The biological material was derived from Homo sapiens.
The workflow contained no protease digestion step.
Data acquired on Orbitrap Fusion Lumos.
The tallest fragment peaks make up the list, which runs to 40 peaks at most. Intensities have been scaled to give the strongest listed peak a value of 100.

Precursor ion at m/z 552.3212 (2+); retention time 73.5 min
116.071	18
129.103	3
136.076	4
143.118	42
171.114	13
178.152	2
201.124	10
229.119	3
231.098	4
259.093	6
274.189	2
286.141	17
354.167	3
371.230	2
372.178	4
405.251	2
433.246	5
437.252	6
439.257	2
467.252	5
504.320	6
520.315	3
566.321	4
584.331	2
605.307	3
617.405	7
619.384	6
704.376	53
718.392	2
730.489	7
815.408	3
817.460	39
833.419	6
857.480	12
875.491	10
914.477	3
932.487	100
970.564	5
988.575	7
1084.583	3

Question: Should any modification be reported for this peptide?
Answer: No modification to report.

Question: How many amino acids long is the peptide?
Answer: It contains 9 residues.

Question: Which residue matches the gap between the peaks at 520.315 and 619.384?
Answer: Difference 99.069, in line with valine (V) (residue mass 99.068).

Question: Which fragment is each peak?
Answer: 116.071 -> y1+, 520.315 -> y4+, 619.384 -> y5+, 259.093 -> b2+, 372.178 -> b3+, 584.331 -> b5+, 875.491 -> b7+, 988.575 -> b8+, 354.167 -> b3-H2O+, 467.252 -> b4-H2O+, 566.321 -> b5-H2O+, 857.480 -> b7-H2O+, 970.564 -> b8-H2O+, 231.098 -> a2+, 405.251 -> internal KYL, 504.320 -> internal IVKY, 136.076 -> immonium Y

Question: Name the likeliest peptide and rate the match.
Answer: EELIVKYLP (0.99)

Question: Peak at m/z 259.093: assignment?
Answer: The peak at m/z 259.093 is the ion b2+, which here means the first 2 residues (EE), charge 1+.

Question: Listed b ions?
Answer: b2, b3, b5, b7 and b8.